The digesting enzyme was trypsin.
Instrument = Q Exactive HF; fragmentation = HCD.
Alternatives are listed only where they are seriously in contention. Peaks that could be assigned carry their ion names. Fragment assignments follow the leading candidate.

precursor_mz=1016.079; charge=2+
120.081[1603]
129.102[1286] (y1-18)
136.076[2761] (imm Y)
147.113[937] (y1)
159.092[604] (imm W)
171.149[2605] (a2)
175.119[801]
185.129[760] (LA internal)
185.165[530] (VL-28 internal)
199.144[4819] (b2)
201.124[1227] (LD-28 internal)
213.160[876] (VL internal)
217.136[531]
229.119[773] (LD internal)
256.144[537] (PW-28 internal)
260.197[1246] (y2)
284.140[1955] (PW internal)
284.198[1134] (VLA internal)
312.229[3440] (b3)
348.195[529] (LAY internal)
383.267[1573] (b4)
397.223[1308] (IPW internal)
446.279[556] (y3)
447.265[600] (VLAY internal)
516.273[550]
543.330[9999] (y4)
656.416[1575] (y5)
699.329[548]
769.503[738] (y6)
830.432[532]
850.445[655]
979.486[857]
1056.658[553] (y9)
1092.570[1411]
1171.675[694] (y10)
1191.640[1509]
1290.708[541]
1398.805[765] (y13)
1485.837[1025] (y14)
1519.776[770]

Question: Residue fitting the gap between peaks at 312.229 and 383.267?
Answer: Here the gap is 71.038, a match for alanine (A) with its residue mass of 71.037.

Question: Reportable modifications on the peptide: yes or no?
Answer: No, none.

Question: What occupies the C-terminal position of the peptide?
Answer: Lysine, i.e. K.

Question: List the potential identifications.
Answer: VVLAYSGGLDTSVIIPWLK
Confidence: 0.99